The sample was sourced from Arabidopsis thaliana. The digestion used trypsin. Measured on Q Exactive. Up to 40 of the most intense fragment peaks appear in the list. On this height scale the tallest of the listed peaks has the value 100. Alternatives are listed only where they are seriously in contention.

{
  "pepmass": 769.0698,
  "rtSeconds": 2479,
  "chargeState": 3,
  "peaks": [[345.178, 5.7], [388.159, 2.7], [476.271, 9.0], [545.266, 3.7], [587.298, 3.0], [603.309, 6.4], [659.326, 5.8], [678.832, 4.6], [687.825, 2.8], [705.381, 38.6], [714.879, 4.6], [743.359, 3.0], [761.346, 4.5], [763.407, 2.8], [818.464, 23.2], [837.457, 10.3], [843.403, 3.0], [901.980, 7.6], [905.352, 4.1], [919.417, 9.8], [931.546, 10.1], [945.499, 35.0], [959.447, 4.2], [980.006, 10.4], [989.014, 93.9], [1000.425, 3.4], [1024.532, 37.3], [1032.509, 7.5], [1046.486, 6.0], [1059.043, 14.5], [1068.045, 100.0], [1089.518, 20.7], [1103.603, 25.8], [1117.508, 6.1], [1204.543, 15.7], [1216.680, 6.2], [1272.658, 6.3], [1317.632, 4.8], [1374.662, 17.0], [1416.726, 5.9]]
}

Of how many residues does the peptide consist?
Number of residues: 22.

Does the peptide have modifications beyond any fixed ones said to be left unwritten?
No, none to report.

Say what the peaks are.
345.178 -> y3-H2O; 476.271 -> y4; 545.266 -> b11^2; 587.298 -> y5-NH3; 678.832 -> b14-H2O^2; 687.825 -> b14^2; 705.381 -> y6; 818.464 -> y7; 837.457 -> y15^2; 901.980 -> y16^2; 931.546 -> y8; 945.499 -> y17^2; 980.006 -> y18-H2O^2; 989.014 -> y18^2; 1024.532 -> y19^2; 1059.043 -> y20-H2O^2; 1068.045 -> y20^2; 1089.518 -> b11; 1103.603 -> y10; 1216.680 -> y11; 1374.662 -> b14

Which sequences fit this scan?
- GLSASSETRAEIGDLITQLESK (prob. 99%)